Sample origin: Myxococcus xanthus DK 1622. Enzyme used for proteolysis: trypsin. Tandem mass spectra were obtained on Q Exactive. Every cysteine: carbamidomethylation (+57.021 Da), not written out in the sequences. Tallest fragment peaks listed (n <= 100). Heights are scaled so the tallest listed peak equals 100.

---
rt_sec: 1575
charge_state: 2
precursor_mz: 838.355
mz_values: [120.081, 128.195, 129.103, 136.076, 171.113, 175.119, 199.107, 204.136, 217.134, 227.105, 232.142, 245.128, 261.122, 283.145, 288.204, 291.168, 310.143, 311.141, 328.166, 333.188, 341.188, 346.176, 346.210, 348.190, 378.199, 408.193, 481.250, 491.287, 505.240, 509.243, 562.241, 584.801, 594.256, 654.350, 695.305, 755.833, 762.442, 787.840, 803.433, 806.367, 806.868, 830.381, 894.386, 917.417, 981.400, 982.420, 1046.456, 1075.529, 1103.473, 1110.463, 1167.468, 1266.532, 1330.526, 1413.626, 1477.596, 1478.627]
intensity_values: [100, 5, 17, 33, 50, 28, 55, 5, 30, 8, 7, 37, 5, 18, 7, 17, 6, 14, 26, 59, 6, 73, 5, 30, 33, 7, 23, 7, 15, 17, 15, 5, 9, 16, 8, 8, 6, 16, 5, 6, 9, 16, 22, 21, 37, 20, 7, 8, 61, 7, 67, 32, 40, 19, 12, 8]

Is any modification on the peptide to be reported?
Yes, this peptide carries oxidation on M11.

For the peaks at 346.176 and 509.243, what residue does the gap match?
That is a gap of 163.067, so it matches tyrosine (Y) (residue mass 163.063).

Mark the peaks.
175.119: y1
232.142: y2
333.188: y3
505.240: y5
894.386: y9
981.400: y10
1110.463: y11
1167.468: y12
1330.526: y13
1477.596: y14
787.840: y15++
199.107: b2
346.176: b3
509.243: b4
695.305: b6
1046.456: y11-CH4SO
1103.473: y12-CH4SO
1266.532: y13-CH4SO
755.833: y15-CH4SO++
328.166: b3-H2O
171.113: a2
217.134: internal PF-CO
245.128: internal PF
283.145: internal FY-CO
311.141: internal FY
408.193: internal PFY
594.256: internal PFYGE
120.081: immonium F
136.076: immonium Y

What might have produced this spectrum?
TPFYGESGGQM(ox)GDTGR (prob. 0.99)

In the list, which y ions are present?
y1, y2, y3, y5, y9, y10, y11, y12, y13, y14 and y15.